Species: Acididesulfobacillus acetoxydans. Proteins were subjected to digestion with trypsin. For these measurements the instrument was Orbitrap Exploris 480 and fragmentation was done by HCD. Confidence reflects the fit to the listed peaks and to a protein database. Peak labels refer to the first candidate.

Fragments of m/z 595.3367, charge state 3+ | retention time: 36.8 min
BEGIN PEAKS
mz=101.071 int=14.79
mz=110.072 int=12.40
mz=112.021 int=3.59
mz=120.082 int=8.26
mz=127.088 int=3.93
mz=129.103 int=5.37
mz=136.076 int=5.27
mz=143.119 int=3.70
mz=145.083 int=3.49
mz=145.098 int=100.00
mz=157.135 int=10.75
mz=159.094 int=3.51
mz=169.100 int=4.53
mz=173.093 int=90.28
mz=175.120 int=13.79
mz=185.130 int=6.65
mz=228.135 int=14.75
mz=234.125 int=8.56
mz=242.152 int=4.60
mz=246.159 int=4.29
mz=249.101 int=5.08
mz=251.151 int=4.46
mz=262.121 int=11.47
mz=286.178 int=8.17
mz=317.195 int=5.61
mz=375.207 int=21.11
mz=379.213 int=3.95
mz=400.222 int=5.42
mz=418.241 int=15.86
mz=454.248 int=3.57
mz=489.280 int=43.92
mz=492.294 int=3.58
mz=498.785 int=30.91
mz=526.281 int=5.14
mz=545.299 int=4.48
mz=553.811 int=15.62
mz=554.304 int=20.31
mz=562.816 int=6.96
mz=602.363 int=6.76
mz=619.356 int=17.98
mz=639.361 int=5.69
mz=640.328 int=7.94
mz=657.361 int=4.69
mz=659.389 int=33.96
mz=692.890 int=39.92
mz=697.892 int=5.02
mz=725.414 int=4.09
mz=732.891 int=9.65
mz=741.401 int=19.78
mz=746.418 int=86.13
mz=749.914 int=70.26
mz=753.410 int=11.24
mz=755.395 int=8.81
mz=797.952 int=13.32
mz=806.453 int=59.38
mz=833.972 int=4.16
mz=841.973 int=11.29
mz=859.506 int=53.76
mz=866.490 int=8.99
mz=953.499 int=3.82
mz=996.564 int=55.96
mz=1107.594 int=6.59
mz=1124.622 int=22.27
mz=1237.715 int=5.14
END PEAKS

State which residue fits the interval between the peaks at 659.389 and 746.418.
Gap: 87.029 | Match: serine (S) | Residue mass: 87.032

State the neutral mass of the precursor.
Applying (m/z − 1.00728) × 3 yields 1782.988 Da.

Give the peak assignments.
175.120 y1, 246.159 y2, 317.195 y3, 418.241 y4, 489.280 y5, 602.363 y6, 659.389 y7, 746.418 y8, 859.506 y9, 996.564 y10, 498.785 y10^2, 1124.622 y11, 562.816 y11^2, 1237.715 y12, 619.356 y12^2, 692.890 y13^2, 749.914 y14^2, 806.453 y15^2, 841.973 y16^2, 173.093 b2, 286.178 b3, 400.222 b4, 553.811 y11-18^2, 741.401 y14-17^2, 797.952 y15-17^2, 454.248 b8-18^2, 1107.594 b10-18, 554.304 b10-18^2, 639.361 b12-18^2, 145.098 a2, 157.135 internal AL-28, 185.130 internal AL, 228.135 internal LN, 234.125 internal NF-28, 242.152 internal LQ, 251.151 internal HL, 262.121 internal NF, 375.207 internal LNF, 379.213 internal LQH, 492.294 internal LQHL, 526.281 internal FLQH, 101.071 Q immonium, 110.072 H immonium, 120.082 F immonium

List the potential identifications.
TALNFLQHLSGIATAAR (confidence 0.99)